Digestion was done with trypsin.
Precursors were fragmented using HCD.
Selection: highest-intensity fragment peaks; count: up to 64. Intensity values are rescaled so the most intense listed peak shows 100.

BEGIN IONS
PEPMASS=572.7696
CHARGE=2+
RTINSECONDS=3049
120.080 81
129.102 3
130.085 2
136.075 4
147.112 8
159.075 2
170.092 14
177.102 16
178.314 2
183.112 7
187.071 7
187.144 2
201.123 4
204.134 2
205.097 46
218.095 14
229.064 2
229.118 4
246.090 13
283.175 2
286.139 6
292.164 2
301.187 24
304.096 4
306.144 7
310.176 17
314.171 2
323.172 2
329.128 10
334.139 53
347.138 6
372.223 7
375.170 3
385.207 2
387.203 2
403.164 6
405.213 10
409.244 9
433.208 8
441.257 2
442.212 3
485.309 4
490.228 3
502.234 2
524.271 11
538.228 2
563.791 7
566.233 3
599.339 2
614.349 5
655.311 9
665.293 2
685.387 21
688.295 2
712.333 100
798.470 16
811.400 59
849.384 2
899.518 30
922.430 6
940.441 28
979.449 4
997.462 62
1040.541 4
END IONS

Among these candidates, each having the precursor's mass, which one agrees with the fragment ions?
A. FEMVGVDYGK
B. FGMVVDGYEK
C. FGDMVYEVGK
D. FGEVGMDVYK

FGEVGMDVYK, labeled D.

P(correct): 99%
Fragment annotation: 120.080 is imm F, 129.102 is y1-18, 130.085 is y1-17, 136.075 is imm Y, 147.112 is y1, 159.075 is int(GE-28), 177.102 is a2, 187.071 is int(GE), 201.123 is int(EV-28), 205.097 is b2, 229.118 is int(EV), 286.139 is int(GEV), 292.164 is y2-18, 304.096 is int(GMD), 306.144 is a3, 310.176 is y2, 334.139 is b3, 403.164 is int(VGMD), 405.213 is a4, 409.244 is y3, 433.208 is b4, 490.228 is b5, 524.271 is y4, 655.311 is y5, 712.333 is y6, 811.400 is y7, 922.430 is y8-18, 940.441 is y8, 979.449 is y9-18, 997.462 is y9
Likely co-fragmented peptide: NMTIAEIAPGK (2+, m/z 572.80): 204.134 is y2, 246.090 is b2, 301.187 is y3, 347.138 is b3, 372.223 is y4, 485.309 is y5, 614.349 is y6, 685.387 is y7, 798.470 is y8, 899.518 is y9